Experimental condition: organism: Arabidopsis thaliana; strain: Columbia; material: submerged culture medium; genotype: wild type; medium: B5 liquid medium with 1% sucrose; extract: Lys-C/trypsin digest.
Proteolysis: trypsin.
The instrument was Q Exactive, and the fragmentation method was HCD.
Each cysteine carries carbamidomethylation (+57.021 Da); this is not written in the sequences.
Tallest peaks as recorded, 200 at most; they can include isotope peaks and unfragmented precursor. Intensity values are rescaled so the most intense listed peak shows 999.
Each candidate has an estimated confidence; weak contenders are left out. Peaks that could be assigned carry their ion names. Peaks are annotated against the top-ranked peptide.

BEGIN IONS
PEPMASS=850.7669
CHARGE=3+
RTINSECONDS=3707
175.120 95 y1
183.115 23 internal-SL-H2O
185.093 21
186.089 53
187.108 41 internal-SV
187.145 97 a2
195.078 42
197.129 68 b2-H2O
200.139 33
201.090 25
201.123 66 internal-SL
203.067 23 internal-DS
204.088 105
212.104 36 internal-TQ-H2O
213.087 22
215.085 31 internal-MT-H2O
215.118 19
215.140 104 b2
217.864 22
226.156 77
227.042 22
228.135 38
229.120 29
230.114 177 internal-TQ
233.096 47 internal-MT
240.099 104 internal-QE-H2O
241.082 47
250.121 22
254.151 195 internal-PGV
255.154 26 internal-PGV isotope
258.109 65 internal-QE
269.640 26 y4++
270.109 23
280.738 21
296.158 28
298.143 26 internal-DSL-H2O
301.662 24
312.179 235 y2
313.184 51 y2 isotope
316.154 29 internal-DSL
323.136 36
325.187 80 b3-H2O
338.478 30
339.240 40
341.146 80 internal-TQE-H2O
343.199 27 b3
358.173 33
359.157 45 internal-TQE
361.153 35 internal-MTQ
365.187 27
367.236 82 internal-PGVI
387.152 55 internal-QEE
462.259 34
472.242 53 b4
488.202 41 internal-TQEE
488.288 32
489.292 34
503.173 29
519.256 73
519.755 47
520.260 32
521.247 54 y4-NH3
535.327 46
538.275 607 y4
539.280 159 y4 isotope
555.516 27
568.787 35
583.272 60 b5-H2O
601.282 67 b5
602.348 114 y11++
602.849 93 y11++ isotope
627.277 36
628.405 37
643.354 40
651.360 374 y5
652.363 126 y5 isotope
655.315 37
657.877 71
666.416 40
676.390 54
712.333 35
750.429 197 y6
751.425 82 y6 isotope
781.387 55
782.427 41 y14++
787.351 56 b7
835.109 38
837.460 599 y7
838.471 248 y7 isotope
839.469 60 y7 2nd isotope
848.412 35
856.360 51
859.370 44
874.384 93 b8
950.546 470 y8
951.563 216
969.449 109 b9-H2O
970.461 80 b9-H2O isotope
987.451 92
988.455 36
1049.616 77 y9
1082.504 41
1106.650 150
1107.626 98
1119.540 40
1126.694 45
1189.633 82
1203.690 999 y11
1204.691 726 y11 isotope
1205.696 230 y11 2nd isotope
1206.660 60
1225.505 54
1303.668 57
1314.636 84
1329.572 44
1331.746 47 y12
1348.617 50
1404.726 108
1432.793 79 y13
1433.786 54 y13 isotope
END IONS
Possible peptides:
* LTQEEADSLMTQPGVISVLPEHR: near certain
Elemental formula: C109H180N30O38S; Cleavages seen: 18 of 22; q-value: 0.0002; Observed mass: 2549.279 Da